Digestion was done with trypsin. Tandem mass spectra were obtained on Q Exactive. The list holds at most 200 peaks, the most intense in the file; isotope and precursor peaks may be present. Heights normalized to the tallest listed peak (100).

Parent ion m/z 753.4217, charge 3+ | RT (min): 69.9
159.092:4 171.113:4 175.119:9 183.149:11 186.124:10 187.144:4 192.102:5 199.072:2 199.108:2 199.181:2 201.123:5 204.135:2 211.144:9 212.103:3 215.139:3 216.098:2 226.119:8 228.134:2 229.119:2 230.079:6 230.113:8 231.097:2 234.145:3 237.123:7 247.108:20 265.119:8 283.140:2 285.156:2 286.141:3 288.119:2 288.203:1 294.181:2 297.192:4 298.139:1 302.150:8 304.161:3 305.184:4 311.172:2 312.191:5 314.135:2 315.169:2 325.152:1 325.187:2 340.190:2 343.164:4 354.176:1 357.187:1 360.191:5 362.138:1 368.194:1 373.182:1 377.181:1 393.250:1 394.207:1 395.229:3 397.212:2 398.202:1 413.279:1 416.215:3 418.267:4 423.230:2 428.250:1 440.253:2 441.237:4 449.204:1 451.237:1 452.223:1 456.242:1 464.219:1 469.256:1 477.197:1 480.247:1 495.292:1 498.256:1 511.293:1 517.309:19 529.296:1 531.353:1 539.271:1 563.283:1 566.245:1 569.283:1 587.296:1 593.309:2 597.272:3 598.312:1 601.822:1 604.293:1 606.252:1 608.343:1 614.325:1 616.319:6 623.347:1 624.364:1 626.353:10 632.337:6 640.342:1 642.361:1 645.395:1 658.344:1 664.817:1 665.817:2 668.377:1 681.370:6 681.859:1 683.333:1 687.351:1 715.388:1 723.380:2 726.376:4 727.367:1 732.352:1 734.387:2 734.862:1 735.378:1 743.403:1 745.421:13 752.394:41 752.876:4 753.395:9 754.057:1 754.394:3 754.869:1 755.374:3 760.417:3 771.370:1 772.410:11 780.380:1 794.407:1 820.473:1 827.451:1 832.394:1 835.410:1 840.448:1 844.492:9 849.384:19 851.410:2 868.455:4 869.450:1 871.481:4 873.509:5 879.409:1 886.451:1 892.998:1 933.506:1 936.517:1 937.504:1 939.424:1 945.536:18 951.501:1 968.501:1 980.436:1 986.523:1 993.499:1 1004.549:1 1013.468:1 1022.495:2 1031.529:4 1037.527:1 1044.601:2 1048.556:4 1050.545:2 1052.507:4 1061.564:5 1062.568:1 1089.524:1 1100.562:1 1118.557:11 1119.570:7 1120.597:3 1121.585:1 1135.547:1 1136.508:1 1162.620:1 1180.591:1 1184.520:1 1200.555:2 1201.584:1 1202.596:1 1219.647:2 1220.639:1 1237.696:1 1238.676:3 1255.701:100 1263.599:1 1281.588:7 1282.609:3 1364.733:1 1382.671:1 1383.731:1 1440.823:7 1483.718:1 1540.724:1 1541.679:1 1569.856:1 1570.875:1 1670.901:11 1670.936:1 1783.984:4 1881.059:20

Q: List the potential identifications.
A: YTLPLTEGKPNVTVLDTQIR
P(correct): 0.90

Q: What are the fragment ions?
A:
- 1255.70: y11
- 1881.06: y17
- 247.11: b2-H2O
- 517.31: y4
- 945.54: y8
- 745.42: y6
- 183.15: internal LP-CO
- 1670.90: y15
- 186.12: internal GK
- 626.35: internal PLTEGK
- 175.12: y1
- 211.14: internal LP
- 844.49: y7
- 265.12: b2
- 230.11: internal TQ
- 1440.82: y13
- 237.12: a2
- 632.34: y5
- 312.19: internal TLP
- 360.19: b3-H2O
- 201.12: internal VT
- 441.24: internal PLTE
- 1783.98: y16
- 871.48: b16++
- 187.14: internal TL-CO
- 212.10: internal PN
- 215.14: internal TL
- 1238.68: y11-NH3
- 416.22: internal TEGK
- 311.17: internal PNV
- 1044.60: y9
- 315.17: internal EGK
- 294.18: internal TLP-H2O
- 229.12: internal LD
- 288.12: internal TEG
- 231.10: internal TE
- 1237.70: y11-H2O
- 827.45: y7-NH3
- 1569.86: y14
- 288.20: y2
- 986.52: b9-NH3
- 498.26: internal PLTEG
- 413.28: internal VTVL
- 614.33: y5-H2O
Likely also present: IGNTGGMLDNILASK, 2+, precursor 752.40. Ions: b2 171.11, y2 234.15, b3 285.16, y3 305.18, y4 418.27, y5 531.35, y6 645.40, y7 760.42, y8 873.51, y9 1004.55, y10 1061.56